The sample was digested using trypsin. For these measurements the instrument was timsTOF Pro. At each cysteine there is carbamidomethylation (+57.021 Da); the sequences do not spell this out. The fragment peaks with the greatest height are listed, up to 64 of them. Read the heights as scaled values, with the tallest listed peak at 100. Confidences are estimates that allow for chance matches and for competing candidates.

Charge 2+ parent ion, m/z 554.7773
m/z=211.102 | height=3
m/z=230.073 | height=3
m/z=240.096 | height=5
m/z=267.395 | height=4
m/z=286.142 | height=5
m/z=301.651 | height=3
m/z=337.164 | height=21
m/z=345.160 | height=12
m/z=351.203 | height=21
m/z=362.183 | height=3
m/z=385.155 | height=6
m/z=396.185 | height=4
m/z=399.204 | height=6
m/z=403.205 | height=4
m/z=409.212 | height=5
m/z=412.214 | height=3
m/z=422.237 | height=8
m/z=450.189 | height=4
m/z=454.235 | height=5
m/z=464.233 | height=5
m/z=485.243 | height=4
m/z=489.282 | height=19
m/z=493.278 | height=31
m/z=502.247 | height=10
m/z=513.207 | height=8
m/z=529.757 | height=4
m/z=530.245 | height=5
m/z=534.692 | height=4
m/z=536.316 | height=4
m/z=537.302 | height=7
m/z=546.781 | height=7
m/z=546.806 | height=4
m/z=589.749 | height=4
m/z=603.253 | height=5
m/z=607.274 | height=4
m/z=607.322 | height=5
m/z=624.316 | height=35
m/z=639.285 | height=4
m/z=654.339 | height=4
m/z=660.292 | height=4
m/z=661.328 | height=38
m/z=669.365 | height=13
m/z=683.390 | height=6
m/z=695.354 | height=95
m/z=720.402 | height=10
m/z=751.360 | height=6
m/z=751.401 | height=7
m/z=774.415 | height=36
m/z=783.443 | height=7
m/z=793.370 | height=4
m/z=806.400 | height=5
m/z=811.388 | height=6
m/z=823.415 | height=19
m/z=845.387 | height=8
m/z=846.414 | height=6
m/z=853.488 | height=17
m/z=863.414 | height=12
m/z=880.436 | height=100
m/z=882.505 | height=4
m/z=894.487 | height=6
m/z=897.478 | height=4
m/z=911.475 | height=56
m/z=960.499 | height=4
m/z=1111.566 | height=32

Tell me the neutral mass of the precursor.
In daltons, 1107.540, from (m/z − 1.00728) × 2.

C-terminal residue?
K, that is, lysine.

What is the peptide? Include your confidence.
DLGQAMAAFGK
Confidence: secure, 99%

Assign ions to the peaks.
286.14 = b3, 345.16 = internal-AMAA, 351.20 = y3, 396.19 = b4-18, 412.21 = y8^2, 422.24 = y4, 485.24 = b5, 493.28 = y5, 624.32 = y6, 695.35 = y7, 806.40 = y8-17, 823.42 = y8, 863.41 = y9-17, 880.44 = y9

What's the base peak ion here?
Peak m/z 880.436 -> y9: the last 9 residues (GQAMAAFGK), charge 1+.